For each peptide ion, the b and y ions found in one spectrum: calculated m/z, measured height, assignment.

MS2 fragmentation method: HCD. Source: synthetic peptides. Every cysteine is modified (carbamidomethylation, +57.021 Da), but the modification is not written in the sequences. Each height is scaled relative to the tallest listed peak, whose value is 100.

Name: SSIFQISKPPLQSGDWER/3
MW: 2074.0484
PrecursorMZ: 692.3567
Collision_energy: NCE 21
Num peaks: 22
288.155 17 b3
435.224 13 b4
439.194 1 y7^2+
490.241 3 y3
563.282 13 b5
592.788 34 y10^2+
656.836 20 y11^2+
662.289 4 y5
663.874 1 b12^2+
676.366 14 b6
700.352 100 y12^2+
749.321 8 y6
756.894 85 y13^2+
763.398 4 b7
820.923 58 y14^2+
886.454 1 b16^2+
891.493 4 b8
894.457 48 y15^2+
950.999 3 y16^2+
994.515 1 y17^2+
1087.517 1 y9
1184.569 7 y10

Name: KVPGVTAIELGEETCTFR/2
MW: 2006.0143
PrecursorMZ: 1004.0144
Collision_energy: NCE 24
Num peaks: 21
175.119 3 y1
228.171 2 b2
481.313 3 b5
583.266 1 y4
653.398 2 b7
684.313 2 y5
766.482 3 b8
813.356 3 y6
890.433 100 y16^2+
895.525 2 b9
939.967 7 y17^2+
942.399 3 y7
999.420 14 y8
1008.609 3 b10
1112.504 8 y9
1241.547 10 y10
1354.631 4 y11
1425.668 3 y12
1526.716 7 y13
1682.805 1 y15
1779.858 8 y16

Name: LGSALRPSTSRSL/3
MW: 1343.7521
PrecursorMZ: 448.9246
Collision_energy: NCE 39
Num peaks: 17
132.102 7 y1
171.113 17 b2
219.134 8 y2
258.145 2 b3
329.182 3 b4
374.203 6 y7^2+
375.235 1 y3
452.254 10 y8^2+
462.267 4 y4
508.796 13 y9^2+
544.315 13 y10^2+
563.315 4 y5
587.831 32 y11^2+
607.336 23 b12^2+
616.341 100 y12^2+
650.347 6 y6
747.400 56 y7